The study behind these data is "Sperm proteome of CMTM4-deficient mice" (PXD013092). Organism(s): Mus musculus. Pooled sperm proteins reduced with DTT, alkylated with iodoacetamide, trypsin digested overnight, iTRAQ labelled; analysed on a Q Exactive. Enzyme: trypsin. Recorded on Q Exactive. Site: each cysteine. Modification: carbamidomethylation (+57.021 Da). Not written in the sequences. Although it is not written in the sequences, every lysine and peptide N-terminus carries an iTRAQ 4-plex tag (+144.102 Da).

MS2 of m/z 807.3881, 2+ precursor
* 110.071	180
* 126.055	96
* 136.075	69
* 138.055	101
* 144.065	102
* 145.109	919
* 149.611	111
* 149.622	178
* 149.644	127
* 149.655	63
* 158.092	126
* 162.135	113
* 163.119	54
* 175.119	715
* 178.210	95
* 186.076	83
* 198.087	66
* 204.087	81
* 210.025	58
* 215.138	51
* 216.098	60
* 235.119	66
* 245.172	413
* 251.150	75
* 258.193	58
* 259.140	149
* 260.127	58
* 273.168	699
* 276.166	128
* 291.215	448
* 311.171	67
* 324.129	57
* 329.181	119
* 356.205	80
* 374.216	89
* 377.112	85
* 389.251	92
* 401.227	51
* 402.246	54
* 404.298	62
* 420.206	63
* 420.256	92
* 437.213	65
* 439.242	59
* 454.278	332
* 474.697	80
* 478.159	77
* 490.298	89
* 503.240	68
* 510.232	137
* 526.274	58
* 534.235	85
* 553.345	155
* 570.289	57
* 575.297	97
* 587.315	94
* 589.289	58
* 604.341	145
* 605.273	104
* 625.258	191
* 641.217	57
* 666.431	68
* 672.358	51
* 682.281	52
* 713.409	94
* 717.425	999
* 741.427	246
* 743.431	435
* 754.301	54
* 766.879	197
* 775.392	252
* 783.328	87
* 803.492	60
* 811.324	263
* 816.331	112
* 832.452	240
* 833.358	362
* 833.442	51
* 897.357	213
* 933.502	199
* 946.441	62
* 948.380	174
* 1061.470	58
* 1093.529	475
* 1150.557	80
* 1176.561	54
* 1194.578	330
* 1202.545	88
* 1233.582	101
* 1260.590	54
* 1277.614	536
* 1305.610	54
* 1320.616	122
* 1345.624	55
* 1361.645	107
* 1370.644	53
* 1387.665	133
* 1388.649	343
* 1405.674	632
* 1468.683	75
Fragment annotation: {"tag ion": 145.109, "y1-NH3": 158.092, "y1": 175.119, "a1": 245.172, "y2-NH3": 259.140, "b1": 273.168, "y2": 276.166, "int(INT-H2O)": 311.171, "int(INT)": 329.181, "b2-CH4SO": 356.205, "int(CTD)": 377.112, "y3": 389.251, "b2": 420.206, "int(TCTD)": 478.159, "y4": 490.298, "b3-H2O": 503.240, "y5-NH3": 587.315, "y5": 604.341, "y6": 717.425, "precursor-CH4SO++": 775.392, "y7": 832.452, "b6-CH4SO": 833.358, "b6": 897.357, "y8": 933.502, "b7-CH4SO": 946.441, "y9": 1093.529, "y10-H2O": 1176.561, "y10": 1194.578, "y11-CH4SO": 1277.614, "b10-H2O": 1320.616}
Proposed peptide: QM(ox)TCTDINTLTR
Posterior probability: 99%
Calculated mass: 1612.7671 Da; Precursor mass error: -3.4 ppm; Neutral mass: 1612.762 Da; Order taken from the database: none